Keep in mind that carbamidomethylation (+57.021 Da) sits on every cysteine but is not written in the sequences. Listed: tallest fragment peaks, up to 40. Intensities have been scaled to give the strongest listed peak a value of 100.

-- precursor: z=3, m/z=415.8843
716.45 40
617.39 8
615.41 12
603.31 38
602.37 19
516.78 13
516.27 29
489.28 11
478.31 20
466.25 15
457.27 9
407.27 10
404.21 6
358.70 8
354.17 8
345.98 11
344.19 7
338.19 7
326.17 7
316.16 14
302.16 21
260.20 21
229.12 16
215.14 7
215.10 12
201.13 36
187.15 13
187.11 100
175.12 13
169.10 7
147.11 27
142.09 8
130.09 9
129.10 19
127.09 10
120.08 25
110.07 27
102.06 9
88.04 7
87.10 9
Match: DVSDLLHQYR - 99%
Bond coverage: 6 of 9 | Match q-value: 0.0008 | Taxon: Homo sapiens | Precursor neutral mass: 1244.631 Da | Cleavage: one end was not made by the enzyme | Residues whose order the peaks leave open: D1-V2, S3-L5
Identified fragments: 175.12 y1+, 338.19 y2+, 466.25 y3+, 603.31 y4+, 302.16 y4++, 358.70 y5++, 516.27 y8++, 215.10 b2+, 88.04 a1+, 187.11 a2+, 201.13 internal-DL-CO, 229.12 internal-DL, 316.16 internal-SDL, 110.07 imm(H)

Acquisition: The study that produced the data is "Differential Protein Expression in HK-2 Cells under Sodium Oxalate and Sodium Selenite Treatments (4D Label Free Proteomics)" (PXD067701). The sample originates from Homo sapiens. Sample conditions: strain: HK-2; material: cells. Proteolysis was carried out with trypsin. Spectra were recorded on Q Exactive using HCD fragmentation.